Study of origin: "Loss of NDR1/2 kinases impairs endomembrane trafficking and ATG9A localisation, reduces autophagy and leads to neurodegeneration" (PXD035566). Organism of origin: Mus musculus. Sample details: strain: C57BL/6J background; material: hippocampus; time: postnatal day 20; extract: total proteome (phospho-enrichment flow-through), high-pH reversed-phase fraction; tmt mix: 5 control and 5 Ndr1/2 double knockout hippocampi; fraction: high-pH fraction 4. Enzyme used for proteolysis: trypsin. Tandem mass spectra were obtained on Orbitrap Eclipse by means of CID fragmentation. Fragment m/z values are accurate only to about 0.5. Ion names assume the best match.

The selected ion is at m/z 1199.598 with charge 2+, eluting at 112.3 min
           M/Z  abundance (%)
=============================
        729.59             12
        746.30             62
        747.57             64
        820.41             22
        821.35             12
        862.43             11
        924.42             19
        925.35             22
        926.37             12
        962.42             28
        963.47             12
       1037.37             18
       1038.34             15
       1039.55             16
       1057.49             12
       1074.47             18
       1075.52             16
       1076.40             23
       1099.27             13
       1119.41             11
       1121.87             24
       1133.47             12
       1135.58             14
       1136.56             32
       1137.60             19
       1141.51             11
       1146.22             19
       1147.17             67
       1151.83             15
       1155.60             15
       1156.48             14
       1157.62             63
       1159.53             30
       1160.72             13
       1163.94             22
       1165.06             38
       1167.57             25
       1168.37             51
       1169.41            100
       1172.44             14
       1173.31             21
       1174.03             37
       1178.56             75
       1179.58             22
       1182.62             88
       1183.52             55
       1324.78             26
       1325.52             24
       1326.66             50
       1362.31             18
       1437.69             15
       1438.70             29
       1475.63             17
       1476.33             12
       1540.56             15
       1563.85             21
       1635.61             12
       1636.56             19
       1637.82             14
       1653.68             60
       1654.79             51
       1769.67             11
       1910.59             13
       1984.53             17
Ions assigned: 924.42 [y5] | 1037.37 [y6 +I] | 1324.78 [y9 +GTE] | 1437.69 [y10 +L] | 746.30 [b4] | 1074.47 [b7 +NTL] | 820.41 [y4-NH3] | 1057.49 [b7-NH3] | 821.35 [y4-NH3 isotope] | 1038.34 [y6 isotope]
Possible sequences: {"(tmt)-WNTDNTLGTEISW(diox)ENK(tmt)": "40%", "none of these": "60%"}